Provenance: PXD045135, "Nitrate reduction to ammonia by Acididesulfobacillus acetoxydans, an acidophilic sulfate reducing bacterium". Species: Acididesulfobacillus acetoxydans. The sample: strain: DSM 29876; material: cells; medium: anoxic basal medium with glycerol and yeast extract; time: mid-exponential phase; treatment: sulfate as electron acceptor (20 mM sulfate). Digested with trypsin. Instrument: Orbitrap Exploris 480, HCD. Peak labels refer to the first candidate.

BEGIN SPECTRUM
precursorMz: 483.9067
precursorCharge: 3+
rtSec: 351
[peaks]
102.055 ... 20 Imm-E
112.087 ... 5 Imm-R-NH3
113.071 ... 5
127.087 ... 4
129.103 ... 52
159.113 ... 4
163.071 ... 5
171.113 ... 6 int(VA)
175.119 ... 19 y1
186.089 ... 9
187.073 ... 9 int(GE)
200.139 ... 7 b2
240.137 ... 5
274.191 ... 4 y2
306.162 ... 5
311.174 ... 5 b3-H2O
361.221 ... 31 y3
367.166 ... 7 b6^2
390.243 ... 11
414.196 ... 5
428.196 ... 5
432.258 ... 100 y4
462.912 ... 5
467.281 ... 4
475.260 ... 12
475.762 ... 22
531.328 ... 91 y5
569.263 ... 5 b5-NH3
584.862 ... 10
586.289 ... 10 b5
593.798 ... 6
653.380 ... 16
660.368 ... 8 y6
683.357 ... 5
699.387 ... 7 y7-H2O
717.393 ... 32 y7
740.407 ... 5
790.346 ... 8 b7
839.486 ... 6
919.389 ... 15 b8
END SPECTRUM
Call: AKEEQM(ox)GEVASVR
How sure: 99%
Mods: oxidation on M6
Calculated monoisotopic mass: 1448.6929 Da
Error: +3.7 ppm
Explained intensity: 66%
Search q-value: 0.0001
Protein: Peptide chain release factor 1 (prfA, A0A8S0XAE8)
Position in protein: 280-292
Species: Acididesulfobacillus acetoxydans
Neutral mass: 1448.698 Da